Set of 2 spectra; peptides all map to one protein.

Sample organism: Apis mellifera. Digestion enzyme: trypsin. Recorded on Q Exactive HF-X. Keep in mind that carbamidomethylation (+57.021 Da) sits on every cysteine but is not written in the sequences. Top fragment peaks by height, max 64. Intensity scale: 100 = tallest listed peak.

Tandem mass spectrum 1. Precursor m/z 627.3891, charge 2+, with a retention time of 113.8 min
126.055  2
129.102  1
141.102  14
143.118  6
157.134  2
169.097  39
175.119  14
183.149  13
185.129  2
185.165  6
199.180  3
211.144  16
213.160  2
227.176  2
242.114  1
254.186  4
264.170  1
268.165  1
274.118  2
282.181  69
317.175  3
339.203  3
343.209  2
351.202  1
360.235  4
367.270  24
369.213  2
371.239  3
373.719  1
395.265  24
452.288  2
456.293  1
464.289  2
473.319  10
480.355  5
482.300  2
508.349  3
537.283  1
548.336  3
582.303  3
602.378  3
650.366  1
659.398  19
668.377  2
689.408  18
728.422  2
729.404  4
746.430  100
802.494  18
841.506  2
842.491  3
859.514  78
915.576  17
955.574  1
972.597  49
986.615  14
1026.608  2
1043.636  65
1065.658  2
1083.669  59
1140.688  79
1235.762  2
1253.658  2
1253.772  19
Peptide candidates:
1) GLPALISWIKR, 0.99
Fragment assignments: 175.119 (y1), 602.378 (y4), 689.408 (y5), 802.494 (y6), 915.576 (y7), 986.615 (y8), 1083.669 (y9), 268.165 (b3), 339.203 (b4), 452.288 (b5), 1065.658 (y9-H2O), 143.118 (a2), 1253.772 (precursor)

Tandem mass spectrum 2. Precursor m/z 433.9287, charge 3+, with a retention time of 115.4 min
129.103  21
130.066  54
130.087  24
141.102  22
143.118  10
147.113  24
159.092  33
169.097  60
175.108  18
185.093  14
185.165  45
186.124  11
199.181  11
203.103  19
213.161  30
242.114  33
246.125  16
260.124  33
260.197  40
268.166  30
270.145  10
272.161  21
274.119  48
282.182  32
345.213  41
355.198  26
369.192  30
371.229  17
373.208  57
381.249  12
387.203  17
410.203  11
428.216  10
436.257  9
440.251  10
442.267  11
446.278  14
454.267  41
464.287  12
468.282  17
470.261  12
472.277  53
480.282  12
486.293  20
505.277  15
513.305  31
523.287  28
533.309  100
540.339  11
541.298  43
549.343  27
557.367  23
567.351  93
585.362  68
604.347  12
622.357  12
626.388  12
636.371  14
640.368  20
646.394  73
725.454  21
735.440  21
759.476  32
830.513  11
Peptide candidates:
1) TTGLPALISWIK, 0.99
Fragment assignments: 147.113 (y1), 260.197 (y2), 446.278 (y3), 533.309 (y4), 646.394 (y5), 759.476 (y6), 830.513 (y7), 464.287 (y8 2+), 549.343 (y10 2+), 203.103 (b2), 260.124 (b3), 373.208 (b4), 470.261 (b5), 541.298 (b6), 129.103 (y1-H2O), 130.087 (y1-NH3), 540.339 (y10-H2O 2+), 185.093 (b2-H2O), 242.114 (b3-H2O), 355.198 (b4-H2O), 523.287 (b6-H2O), 636.371 (b7-H2O), 175.108 (a2), 345.213 (a4), 442.267 (a5), 513.305 (a6), 268.166 (int(GLP)), 272.161 (int(TGL)), 282.182 (int(LPA)), 369.192 (int(ISW-H2O)), 387.203 (int(ISW)), 159.092 (W immonium)

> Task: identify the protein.
Melittin (MELT, P01501).

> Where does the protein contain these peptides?
TTGLPALISWIK (53-64), GLPALISWIKR (55-65).

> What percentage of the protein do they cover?
19% coverage, from 13 of 70 residues.